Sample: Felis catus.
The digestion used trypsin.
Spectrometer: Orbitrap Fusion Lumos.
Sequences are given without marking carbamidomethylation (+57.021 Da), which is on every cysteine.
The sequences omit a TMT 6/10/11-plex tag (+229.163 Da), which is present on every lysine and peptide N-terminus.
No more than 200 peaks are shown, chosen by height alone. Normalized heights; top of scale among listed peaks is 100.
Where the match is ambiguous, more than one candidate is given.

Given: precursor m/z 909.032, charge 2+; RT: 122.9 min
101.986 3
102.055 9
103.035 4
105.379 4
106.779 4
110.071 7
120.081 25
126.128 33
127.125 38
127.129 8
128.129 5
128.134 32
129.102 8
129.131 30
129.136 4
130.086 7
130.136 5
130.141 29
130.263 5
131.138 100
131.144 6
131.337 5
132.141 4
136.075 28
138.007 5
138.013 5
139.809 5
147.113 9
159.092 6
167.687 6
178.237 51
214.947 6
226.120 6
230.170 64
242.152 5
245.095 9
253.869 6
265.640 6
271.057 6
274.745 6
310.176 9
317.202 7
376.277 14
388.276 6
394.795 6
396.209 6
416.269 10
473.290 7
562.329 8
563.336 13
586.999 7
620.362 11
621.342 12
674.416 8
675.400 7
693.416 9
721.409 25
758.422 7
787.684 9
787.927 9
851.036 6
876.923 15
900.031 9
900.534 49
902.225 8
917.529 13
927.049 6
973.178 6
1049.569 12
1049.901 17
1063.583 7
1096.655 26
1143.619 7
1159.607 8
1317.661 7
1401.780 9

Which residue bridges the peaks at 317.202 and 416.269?
The distance between the peaks is 99.067, which fits the residue mass of valine (V), 99.068.

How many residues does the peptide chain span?
The peptide is 13 residues long.

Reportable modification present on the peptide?
No.

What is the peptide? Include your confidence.
SVFGTPVPELANK
ID confidence: 0.99
Competing matches: none

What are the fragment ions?
102.055 imm. E, 120.081 imm. F, 126.128 reporter ion, 127.125 reporter ion, 127.129 reporter ion, 128.129 reporter ion, 128.134 reporter ion, 129.131 reporter ion, 129.136 reporter ion, 130.136 reporter ion, 130.141 reporter ion, 131.138 reporter ion, 131.144 reporter ion, 132.141 reporter ion 13C, 230.170 intact tag, 317.202 b1, 376.277 y1, 388.276 a2, 416.269 b2, 473.290 y2-NH3, 563.336 b3, 620.362 b4, 693.416 a5, 721.409 b5, 900.031 p-H2O^2+, 900.534 y6, 917.529 b7, 1096.655 y8, 1143.619 b9, 1401.780 y11

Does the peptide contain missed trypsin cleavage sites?
No site was missed.